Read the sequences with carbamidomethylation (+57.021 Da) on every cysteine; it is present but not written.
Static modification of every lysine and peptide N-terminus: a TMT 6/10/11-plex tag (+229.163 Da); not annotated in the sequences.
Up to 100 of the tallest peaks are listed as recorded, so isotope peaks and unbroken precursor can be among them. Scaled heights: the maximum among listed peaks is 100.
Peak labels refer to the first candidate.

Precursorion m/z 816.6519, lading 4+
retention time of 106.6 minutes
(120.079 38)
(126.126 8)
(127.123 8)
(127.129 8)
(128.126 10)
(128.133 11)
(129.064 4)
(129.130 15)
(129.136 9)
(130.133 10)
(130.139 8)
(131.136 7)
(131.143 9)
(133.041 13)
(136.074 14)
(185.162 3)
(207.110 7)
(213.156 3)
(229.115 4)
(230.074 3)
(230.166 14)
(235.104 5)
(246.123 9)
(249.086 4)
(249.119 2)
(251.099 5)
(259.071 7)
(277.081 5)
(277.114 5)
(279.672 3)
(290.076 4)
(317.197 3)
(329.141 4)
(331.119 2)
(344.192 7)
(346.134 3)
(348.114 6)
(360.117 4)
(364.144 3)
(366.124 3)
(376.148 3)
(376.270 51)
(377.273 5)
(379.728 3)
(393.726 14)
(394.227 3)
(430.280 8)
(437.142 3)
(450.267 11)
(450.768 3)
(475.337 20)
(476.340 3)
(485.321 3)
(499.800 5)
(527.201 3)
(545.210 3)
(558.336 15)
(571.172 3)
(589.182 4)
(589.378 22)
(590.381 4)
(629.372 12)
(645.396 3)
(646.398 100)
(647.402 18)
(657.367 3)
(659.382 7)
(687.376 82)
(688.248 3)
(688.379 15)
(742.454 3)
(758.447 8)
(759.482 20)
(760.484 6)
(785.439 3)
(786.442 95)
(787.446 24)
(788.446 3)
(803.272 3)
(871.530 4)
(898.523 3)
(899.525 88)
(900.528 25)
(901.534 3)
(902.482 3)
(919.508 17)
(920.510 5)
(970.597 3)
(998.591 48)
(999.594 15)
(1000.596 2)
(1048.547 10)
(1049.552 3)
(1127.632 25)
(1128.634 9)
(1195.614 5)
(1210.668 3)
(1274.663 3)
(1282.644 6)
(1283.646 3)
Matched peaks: immonium F = 120.079, reporter = 126.126, reporter = 127.123, reporter = 127.129, reporter = 128.126, reporter = 128.133, reporter = 129.130, reporter = 129.136, reporter = 130.133, reporter = 130.139, reporter = 131.136, reporter = 131.143, immonium C(cam) = 133.041, immonium Y = 136.074, internal VL-CO = 185.162, internal SF-CO = 207.110, internal VL = 213.156, internal EV = 229.115, internal DGG = 230.074, intact tag = 230.166, internal SF = 235.104, internal M[Oxidation]T = 249.086, internal FE-CO = 249.119, internal YS = 251.099, internal EM[Oxidation]-H2O = 259.071, internal EM[Oxidation] = 277.081, internal FE = 277.114, internal EC = 290.076, b1 = 317.197, internal DGGV = 329.141, internal TDGG = 331.119, internal SFE-H2O = 346.134, internal DYS-H2O = 348.114, internal SFE = 364.144, internal DYS = 366.124, internal VEM[Oxidation] = 376.148, y1 = 376.270, y1 13C = 377.273, b2 = 430.280, internal FEC = 437.142, y2 = 475.337, y2 13C = 476.340, internal YSFE = 527.201, b3 = 558.336, y3 = 589.378, y3 13C = 590.381, y4-NH3 = 629.372, y4 = 646.398, y4 13C = 647.402, a4 = 659.382, b4 = 687.376, b4 13C = 688.379, y5-NH3 = 742.454, a5 = 758.447, y5 = 759.482, y5 13C = 760.484, b5 = 786.442, b5 13C = 787.446, b5 13C2 = 788.446, a6 = 871.530, b6 = 899.525, b6 13C = 900.528, b6 13C2 = 901.534, y6-NH3 = 902.482, y6 = 919.508, y6 13C = 920.510, a7 = 970.597, b7 = 998.591, b7 13C = 999.594, b7 13C2 = 1000.596, y7 = 1048.547, y7 13C = 1049.552, b8 = 1127.632, b8 13C = 1128.634, y8 = 1195.614, b9-CH4SO = 1210.668, b9 = 1274.663, y9 = 1282.644, y9 13C = 1283.646
Top hit: SIQEVLVEM[Oxidation]TDGGVDYSFECIGNVK [99%]
Calculated mass: 3262.6143 Da
Precursor error: -11.0 ppm
Share of listed intensity explained: 92%
Protein match: Alcohol dehydrogenase class-3 (Adh5, P28474)
Taxon: Mus musculus

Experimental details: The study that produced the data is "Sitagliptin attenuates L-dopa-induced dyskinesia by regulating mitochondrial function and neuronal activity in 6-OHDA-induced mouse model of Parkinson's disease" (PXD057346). Organism: Mus musculus. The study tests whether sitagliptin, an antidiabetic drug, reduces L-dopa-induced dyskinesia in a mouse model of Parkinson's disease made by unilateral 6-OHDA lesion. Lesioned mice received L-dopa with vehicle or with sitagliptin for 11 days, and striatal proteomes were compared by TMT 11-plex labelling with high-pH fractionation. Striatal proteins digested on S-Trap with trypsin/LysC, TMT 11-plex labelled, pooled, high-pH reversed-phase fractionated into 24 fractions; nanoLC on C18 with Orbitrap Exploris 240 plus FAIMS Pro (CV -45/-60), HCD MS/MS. Enzyme: trypsin. Instrument: Orbitrap Exploris 240; fragmentation: HCD.